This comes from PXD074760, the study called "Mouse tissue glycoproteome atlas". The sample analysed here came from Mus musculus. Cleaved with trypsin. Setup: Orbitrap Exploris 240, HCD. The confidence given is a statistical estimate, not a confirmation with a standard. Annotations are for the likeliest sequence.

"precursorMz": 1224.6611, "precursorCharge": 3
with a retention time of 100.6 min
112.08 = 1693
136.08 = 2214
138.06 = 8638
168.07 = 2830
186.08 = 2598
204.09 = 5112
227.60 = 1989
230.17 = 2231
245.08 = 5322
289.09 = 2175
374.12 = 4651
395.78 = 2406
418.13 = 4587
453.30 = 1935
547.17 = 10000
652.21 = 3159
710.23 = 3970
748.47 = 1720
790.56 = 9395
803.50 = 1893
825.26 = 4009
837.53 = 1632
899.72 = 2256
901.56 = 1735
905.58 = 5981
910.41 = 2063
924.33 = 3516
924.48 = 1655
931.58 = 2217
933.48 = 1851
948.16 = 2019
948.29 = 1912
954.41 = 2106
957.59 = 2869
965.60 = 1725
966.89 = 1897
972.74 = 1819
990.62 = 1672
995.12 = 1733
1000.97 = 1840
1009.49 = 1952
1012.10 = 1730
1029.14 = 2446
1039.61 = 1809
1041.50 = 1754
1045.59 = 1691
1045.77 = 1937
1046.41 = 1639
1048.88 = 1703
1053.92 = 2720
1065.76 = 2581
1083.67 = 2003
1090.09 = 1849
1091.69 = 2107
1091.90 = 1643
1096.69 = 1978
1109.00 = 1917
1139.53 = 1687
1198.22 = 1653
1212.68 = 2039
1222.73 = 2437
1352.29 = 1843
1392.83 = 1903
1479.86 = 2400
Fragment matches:
547.17 b4
790.56 y3
374.12 internal-DEE
418.13 b3
825.26 b6
710.23 b5
924.33 b7
395.78 y3 2+
230.17 intact tag
136.08 immonium Y
289.09 b2
Peptide: [Acetyl]-MDEEYDVIVLGTGLTEC[Carbamidomethyl]ILSGIMSVNGK[TMT6plex]K[TMT6plex]
Assignment confidence: very likely, 90%
Alternatives: nothing close
Monoisotopic mass: 3670.8914 Da | Precursor error: +19.1 ppm | Backbone bonds with an ion: 7 of 28 | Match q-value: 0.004 | Source protein: Rab GDP dissociation inhibitor alpha (Gdi1, P50396) | Protein's organism: Mus musculus | Order taken from the database: M1-D2, I8-N26, G27-K29